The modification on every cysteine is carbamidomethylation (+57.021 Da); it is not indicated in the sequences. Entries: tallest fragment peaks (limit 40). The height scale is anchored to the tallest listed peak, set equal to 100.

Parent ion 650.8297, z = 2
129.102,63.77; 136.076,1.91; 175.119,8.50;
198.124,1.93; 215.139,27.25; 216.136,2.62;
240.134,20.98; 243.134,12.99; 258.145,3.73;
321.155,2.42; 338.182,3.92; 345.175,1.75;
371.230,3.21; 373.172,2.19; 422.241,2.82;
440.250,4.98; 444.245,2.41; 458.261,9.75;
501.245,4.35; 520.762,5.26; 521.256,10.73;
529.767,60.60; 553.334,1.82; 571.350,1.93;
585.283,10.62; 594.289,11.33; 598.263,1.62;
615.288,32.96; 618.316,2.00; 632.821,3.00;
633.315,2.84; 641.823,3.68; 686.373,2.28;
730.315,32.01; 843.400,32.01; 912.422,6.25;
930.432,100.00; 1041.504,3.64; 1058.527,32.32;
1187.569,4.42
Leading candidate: LEKSIDNYYR, very high
Modifications: none | Formula: C58H89N15O19 | Calculated monoisotopic mass: 1299.6459 Da | Mass error: -0.8 ppm | Matched intensity: 86% | Neutral mass: 1299.645 Da
Annotation: imm. Y 136.076 | y1 175.119 | int KS-H2O 198.124 | a2 215.139 | int KS 216.136 | int EK-H2O 240.134 | b2 243.134 | int EK 258.145 | y2-NH3 321.155 | y2 338.182 | int EKS 345.175 | b3 371.230 | b4-H2O 440.250 | int KSID 444.245 | b4 458.261 | y3 501.245 | y8-H2O^2+ 520.762 | y8-NH3^2+ 521.256 | y8^2+ 529.767 | b5-H2O 553.334 | b5 571.350 | y9-H2O^2+ 585.283 | y9^2+ 594.289 | y4-NH3 598.263 | y4 615.288 | prec-H2O^2+ 641.823 | b6 686.373 | y5 730.315 | y6 843.400 | y7-H2O 912.422 | y7 930.432 | y8-NH3 1041.504 | y8 1058.527 | y9 1187.569

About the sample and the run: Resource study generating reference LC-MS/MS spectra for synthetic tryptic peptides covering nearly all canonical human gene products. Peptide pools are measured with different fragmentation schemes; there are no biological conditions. Sample details: run type: standard. MS2 fragmentation method: HCD. The sample consists of synthetic peptides.